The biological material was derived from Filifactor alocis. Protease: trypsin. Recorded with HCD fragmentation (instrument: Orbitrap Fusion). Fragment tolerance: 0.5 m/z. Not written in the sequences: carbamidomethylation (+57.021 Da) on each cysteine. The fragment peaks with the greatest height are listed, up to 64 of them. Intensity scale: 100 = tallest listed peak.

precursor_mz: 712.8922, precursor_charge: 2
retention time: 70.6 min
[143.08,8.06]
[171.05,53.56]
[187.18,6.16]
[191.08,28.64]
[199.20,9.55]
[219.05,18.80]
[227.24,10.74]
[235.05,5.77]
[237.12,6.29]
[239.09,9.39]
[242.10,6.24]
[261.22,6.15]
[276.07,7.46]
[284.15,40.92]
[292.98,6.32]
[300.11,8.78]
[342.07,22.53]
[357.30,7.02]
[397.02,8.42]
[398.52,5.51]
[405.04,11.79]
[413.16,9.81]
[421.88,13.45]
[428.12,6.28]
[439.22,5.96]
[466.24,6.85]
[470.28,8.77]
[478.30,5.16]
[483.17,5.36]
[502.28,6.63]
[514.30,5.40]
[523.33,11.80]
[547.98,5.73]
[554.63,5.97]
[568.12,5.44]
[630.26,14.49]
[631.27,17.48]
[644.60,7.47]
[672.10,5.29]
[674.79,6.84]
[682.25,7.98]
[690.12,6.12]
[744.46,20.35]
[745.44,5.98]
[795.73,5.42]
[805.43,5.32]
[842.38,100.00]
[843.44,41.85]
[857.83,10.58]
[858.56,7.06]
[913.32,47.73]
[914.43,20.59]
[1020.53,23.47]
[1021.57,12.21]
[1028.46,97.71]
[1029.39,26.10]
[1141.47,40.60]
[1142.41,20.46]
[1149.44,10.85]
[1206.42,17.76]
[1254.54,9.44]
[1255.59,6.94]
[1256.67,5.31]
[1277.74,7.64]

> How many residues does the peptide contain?
13 residues in total.

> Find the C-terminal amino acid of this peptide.
R, that is, arginine.

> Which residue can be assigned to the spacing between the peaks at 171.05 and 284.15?
The gap equals 113.10 and corresponds to leucine or isoleucine (L/I), which has a residue mass of 113.08.

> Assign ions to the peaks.
143.08 [a2], 171.05 [b2], 284.15 [b3], 421.88 [y7++], 483.17 [y4-H2O], 630.26 [y5], 842.38 [y7], 843.44 [y7 iso1], 913.32 [y8], 914.43 [y8 iso1], 1020.53 [b10-H2O], 1021.57 [b10-H2O iso1], 1028.46 [y9], 1029.39 [y9 iso1], 1141.47 [y10], 1142.41 [y10 iso1], 1254.54 [y11], 1255.59 [y11 iso1]

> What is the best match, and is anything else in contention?
AVLLDAPDENVIR
Match confidence: confident, 99%
Next best: none close

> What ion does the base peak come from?
What appears at m/z 842.38 is y7, namely the last 7 residues (PDENVIR), charge 1+.

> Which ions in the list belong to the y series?
y5, y7, y8, y9, y10 and y11.

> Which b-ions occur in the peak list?
b2 and b3.